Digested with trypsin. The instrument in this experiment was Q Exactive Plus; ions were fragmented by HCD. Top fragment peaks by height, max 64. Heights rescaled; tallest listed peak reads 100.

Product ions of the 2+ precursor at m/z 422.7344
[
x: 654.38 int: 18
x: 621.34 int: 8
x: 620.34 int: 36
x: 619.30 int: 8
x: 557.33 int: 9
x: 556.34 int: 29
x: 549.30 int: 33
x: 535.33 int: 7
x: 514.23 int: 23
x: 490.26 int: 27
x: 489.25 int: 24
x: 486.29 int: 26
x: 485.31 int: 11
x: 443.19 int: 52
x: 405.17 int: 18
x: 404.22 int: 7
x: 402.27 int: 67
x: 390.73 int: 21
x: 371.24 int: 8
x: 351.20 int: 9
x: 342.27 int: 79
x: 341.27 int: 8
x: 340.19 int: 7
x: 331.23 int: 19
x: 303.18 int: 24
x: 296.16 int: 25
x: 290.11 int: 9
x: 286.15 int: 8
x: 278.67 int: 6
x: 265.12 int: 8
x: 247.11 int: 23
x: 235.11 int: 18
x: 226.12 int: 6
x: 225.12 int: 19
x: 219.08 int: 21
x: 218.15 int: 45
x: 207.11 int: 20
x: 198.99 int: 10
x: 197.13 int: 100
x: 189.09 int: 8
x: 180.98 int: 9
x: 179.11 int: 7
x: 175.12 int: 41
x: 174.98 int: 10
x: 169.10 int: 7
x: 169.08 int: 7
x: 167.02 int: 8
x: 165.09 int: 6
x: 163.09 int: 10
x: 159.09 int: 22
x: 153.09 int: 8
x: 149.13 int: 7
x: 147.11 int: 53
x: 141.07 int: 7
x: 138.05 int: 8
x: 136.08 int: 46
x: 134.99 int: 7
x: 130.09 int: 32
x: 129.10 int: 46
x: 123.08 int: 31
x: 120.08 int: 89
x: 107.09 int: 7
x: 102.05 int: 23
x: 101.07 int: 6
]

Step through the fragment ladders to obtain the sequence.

The neutral mass is 843.454 Da for the 2+ precursor at m/z 422.7344.

Here is the y series, read from the C-terminus and starting from water plus a proton (19.018):
y1 147.11: +128.09 = K
y2 218.15: +71.04 = A
y3 331.23: +113.08 = L/I
y4 402.27: +71.04 = A
y5 549.30: +147.03 = M(+15.99)
y6 620.34: +71.04 = A
Going from the last y ion to the whole peptide (MH+): 224.12 = residues not identified by this step

b series, reading in from the N-terminus, initial value a proton (1.007):
b? 225.12: +224.11 = residues not identified by this step
b? 296.16: +71.04 = A
b? 443.19: +147.03 = M(+15.99)
b? 514.23: +71.04 = A
The last b ion falls 312.22 short of MH+ minus water, which corresponds to a mass that would fit R + R

So far the sequence reads [gap 224.11]AM[+15.9949]ALAK, with masses in place of the unread parts. L is written for L/I.

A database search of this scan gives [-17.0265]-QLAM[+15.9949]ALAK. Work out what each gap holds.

The gap of 224.11 is [-17.0265]-QL, calculated 224.116.
Its calculated mass is 843.452 Da, and the precursor gives 843.454.

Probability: 99%
Peak labels: {"a2": 197.13, "y4": 402.27, "y1": 147.11, "b4": 443.19, "y1-H2O": 129.10, "y2": 218.15, "y6": 620.34, "y5": 549.30, "y1-NH3": 130.09, "y6-CH4SO": 556.34, "b3": 296.16, "b5": 514.23, "parent-CH4SO++": 390.73, "b2-H2O": 207.11, "b2": 225.12, "y3": 331.23, "y5-CH4SO": 485.31, "AM[+15.9949]A internal": 290.11, "immonium Q": 101.07}